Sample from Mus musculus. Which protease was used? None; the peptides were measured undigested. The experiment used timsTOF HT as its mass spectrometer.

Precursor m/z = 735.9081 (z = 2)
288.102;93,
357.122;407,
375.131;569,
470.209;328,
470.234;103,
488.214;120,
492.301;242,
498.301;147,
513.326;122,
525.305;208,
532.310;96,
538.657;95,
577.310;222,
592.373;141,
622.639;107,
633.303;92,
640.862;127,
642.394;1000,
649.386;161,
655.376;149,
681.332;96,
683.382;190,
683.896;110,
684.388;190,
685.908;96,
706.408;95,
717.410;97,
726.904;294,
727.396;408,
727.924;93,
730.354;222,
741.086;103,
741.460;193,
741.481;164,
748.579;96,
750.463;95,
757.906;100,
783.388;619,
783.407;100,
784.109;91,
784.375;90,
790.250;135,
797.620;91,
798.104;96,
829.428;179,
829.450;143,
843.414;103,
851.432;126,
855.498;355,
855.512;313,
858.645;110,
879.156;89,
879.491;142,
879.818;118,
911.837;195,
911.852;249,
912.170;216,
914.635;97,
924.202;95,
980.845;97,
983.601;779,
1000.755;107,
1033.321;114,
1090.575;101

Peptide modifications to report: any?
Yes. To be listed: acetylation on the N-terminus.

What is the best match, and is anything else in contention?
{"(ac)-MNSIKNVPARVLS": "99%"}

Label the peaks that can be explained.
b2 288.102
b3-H2O 357.122
b3 375.131
b4-H2O 470.209
b4 488.214
y9++ 492.301
b10++ 577.310
y11++ 592.373
y12-NH3++ 640.862
y6 642.394
y12++ 649.386
b12++ 683.382
parent-H2O++ 726.904
parent-NH3++ 727.396
b6 730.354
y7 741.460
b7 829.428
y8 855.498
y9 983.601

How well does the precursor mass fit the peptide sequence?
The deviation from the calculated m/z of 735.9085 is -0.5 ppm.

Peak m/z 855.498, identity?
m/z 855.498 is due to y8, that is, the last 8 residues (NVPARVLS), charge 1+.